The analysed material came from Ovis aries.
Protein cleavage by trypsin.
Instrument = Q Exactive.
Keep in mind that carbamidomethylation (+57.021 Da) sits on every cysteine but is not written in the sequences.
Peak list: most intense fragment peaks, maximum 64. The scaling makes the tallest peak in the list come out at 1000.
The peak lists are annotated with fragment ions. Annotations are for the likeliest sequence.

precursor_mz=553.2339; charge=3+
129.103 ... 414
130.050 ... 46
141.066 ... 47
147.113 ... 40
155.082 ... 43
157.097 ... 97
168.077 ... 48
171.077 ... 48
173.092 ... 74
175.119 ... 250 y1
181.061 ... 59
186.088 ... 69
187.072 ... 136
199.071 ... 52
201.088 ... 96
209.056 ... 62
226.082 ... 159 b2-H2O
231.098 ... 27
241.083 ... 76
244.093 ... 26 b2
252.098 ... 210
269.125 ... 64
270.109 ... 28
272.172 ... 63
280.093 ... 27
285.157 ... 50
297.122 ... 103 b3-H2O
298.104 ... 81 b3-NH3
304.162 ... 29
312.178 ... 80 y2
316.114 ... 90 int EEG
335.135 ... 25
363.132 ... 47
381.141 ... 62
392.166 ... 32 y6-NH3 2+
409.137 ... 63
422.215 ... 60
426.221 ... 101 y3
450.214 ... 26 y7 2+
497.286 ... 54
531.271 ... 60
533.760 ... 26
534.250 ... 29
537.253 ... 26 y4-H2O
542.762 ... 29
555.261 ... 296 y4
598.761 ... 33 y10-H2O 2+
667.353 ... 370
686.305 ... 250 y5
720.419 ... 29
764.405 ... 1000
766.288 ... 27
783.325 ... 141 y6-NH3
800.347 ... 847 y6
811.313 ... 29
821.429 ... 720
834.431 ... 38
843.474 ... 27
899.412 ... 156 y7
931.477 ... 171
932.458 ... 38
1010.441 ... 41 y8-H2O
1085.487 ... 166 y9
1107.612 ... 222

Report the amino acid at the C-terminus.
Arginine, written R.

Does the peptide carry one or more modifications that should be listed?
No, none.

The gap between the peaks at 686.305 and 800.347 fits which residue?
The two peaks differ by 114.042; this matches asparagine (N), residue mass 114.043.

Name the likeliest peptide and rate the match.
ENAEEGEVNMENHR
Posterior probability: 99%

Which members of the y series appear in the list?
y1, y2, y3, y4, y5, y6, y7 and y9.

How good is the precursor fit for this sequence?
Compared with the calculated m/z (553.2339), the error amounts to 0.0 ppm.

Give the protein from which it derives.
Uncharacterized protein (CD99, A0AC11E3S2), residues 211 to 224; number of other genes with the same peptide: 1.

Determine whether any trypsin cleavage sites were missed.
Missed sites: 0.